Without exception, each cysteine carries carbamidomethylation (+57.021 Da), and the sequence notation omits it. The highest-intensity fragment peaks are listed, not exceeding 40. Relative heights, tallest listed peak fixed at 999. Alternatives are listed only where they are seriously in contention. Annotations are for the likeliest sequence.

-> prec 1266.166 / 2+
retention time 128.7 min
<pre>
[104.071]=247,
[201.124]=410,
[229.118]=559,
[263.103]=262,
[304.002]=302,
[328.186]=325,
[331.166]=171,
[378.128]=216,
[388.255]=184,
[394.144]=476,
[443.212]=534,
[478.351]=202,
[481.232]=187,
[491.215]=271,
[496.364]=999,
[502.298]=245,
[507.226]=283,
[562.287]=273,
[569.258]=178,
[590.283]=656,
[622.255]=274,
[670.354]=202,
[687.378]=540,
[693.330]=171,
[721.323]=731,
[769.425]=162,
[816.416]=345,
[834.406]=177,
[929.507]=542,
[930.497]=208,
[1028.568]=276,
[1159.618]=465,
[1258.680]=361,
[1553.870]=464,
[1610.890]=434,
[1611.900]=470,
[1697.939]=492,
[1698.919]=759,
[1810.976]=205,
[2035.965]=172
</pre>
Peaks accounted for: 201.124 [a(2)], 229.118 [b(2)], 263.103 [DF internal], 328.186 [b(3)], 388.255 [y(4)], 394.144 [DFM internal], 443.212 [b(4)], 502.298 [y(5)], 507.226 [DFMI internal], 562.287 [a(5)], 590.283 [b(5)], 670.354 [y(7)-17], 687.378 [y(7)], 693.330 [a(6)], 721.323 [b(6)], 816.416 [y(8)], 834.406 [b(7)], 929.507 [y(9)], 1028.568 [y(10)], 1159.618 [y(11)], 1258.680 [y(12)], 1553.870 [y(15)], 1610.890 [y(16)], 1611.900 [y(16) M+1], 1697.939 [y(17)]
Top hit: DLVDFMISGPVVVMVLEGQNAVAK (0.99)
Monoisotopic mass: 2530.3175 Da
Share of listed intensity explained: 68%
Backbone bonds with an ion: 16 of 23
Source protein: Nucleoside diphosphate kinase (ndk, A0AAI8MPC8)
Taxon: Helicobacter cinaedi
Residues whose order the peaks leave open: D1-L2, P10-V12, G18-Q19, A21-K24

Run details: Origin (species): Helicobacter cinaedi CCUG 18818 = ATCC BAA-847. Sample conditions: strain: ATCC BAA-847. For digestion, trypsin was used. Instrument: Q Exactive HF.